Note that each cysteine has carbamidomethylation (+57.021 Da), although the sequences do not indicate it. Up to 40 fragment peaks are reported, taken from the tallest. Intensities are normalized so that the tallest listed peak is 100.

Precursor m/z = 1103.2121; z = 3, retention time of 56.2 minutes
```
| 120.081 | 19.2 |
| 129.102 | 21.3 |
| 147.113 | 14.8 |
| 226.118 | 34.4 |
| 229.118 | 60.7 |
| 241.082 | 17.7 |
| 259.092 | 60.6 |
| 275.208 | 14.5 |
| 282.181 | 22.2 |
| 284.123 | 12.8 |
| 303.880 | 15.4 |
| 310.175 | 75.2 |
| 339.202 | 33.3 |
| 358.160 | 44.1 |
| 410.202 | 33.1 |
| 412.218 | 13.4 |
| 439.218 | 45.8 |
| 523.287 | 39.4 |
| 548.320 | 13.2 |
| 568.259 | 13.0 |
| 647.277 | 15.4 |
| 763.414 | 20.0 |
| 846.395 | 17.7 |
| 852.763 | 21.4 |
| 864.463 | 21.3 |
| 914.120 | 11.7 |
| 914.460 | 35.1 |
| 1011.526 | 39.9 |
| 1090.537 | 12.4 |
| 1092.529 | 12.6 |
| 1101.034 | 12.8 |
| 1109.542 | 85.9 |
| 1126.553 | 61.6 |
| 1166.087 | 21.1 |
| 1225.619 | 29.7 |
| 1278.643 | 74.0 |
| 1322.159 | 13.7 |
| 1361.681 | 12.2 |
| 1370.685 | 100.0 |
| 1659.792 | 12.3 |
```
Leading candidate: (-17.03)-QVVEEPSPQLPADKFSAEFVDFTSQCLKK
Confidence: 99%
Competing matches: none close
PTMs: cyclisation to pyroglutamate on the N-terminus
Monoisotopic mass: 3306.6118 Da
Mass error: +0.8 ppm
Source protein: Dual specificity mitogen-activated protein kinase kinase 6 (MAP2K6, P52564)
Residues: 269-297
Measured neutral mass: 3306.614 Da
Annotated peaks:
m/z 147.113: y1
m/z 275.208: y2
m/z 548.320: y4
m/z 763.414: y6
m/z 864.463: y7
m/z 1011.526: y8
m/z 1126.553: y9
m/z 1225.619: y10
m/z 1659.792: y14
m/z 1109.542: y19^2
m/z 1166.087: y20^2
m/z 1278.643: y22^2
m/z 1322.159: y23^2
m/z 1370.685: y24^2
m/z 310.175: b3
m/z 439.218: b4
m/z 568.259: b5
m/z 1090.537: b10
m/z 129.102: y1-18
m/z 1101.034: y19-17^2
m/z 1361.681: y24-18^2
m/z 282.181: a3
m/z 226.118: internal PQ
m/z 229.118: internal VE
m/z 241.082: internal EE-18
m/z 259.092: internal EE
m/z 284.123: internal PAD
m/z 339.202: internal PQL
m/z 358.160: internal VEE
m/z 410.202: internal PSPQ
m/z 412.218: internal PADK
m/z 523.287: internal PSPQL
m/z 120.081: imm F

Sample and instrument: Origin (species): Homo sapiens. Conditions of this sample: material: right atrium biopsy; clinical group: mitral valve regurgitation; fraction: 3. Digested with trypsin. Note that the data were acquired on Q Exactive with HCD fragmentation.